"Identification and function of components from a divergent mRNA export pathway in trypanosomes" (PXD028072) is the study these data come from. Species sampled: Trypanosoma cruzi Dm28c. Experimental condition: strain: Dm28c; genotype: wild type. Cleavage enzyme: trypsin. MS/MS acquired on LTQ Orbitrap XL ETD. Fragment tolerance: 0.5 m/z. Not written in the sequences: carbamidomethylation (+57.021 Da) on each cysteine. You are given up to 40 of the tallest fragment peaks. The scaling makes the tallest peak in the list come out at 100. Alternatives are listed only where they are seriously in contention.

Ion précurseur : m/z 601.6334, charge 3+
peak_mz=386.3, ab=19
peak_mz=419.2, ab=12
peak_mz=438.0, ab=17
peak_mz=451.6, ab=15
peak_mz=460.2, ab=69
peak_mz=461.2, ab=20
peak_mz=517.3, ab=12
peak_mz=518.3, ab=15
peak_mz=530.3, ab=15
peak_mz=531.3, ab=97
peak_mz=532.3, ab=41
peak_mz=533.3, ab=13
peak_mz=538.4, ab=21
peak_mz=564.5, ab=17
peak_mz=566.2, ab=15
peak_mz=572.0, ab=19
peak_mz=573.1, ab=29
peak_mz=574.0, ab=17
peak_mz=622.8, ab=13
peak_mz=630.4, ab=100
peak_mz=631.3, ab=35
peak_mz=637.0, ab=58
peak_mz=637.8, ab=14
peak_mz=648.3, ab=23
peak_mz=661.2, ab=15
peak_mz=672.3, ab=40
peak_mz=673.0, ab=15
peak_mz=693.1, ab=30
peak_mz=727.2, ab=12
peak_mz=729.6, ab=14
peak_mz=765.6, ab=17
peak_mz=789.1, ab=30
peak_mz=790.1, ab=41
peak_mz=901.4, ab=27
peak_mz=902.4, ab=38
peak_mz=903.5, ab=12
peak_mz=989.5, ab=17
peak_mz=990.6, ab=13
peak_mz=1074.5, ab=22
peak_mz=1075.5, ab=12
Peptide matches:
  GDM[+15.9949]VNQQIGDVVAWVR 99%
Monoisotopic mass: 1801.8781 Da
Intensity explained: 65%
Cleavages seen: 8 of 15
Source protein: Prostaglandin F2alpha synthase (TCDM_00059, V5BT91)
Position in protein: 288-303
Taxon: Trypanosoma cruzi
Observed mass: 1801.878 Da
Order not shown by the fragments: G1-V4, N5-Q6, Q7-I8, G9-D10, V15-R16
Fragment matches:
419.2 → b4
451.6 → b8^2 or y8^2
460.2 → y3
461.2 → y3 13C
531.3 → y4
532.3 → y4 13C
572.0 → y10^2
630.4 → y5
631.3 → y5 13C
637.0 → b12^2
661.2 → b6
672.3 → b13^2
693.1 → y12^2
729.6 → y6
765.6 → b14^2
901.4 → y8
902.4 → b8
903.5 → b8 13C
1074.5 → b10
1075.5 → b10 13C